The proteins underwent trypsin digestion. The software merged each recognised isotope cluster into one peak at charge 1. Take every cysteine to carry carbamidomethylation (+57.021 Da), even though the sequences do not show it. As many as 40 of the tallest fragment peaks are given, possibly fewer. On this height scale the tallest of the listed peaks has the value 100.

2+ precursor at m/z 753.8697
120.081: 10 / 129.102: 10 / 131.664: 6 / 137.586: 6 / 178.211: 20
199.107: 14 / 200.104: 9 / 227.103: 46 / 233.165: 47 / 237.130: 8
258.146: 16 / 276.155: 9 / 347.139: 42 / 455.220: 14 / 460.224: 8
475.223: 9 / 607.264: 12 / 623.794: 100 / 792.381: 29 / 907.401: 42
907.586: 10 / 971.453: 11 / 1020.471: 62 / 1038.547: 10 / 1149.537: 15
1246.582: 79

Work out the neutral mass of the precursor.
M = (m/z − 1.00728) × 2 = 1505.725 Da.

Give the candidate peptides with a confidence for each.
{"LFPELDGKTDDEK": "99%"}

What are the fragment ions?
623.79 → y11^2+
1246.58 → y11
1020.47 → y9
233.17 → a2
227.10 → internal PE
907.40 → y8
792.38 → y7
258.15 → y2-H2O
1149.54 → y10
199.11 → internal PE-CO
607.26 → y5
120.08 → immonium F
129.10 → y1-H2O
276.16 → y2

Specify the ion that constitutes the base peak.
What appears at m/z 623.794 is y11^2+, namely the last 11 residues (PELDGKTDDEK), charge 2+.

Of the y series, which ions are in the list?
y2, y5, y7, y8, y9, y10 and y11.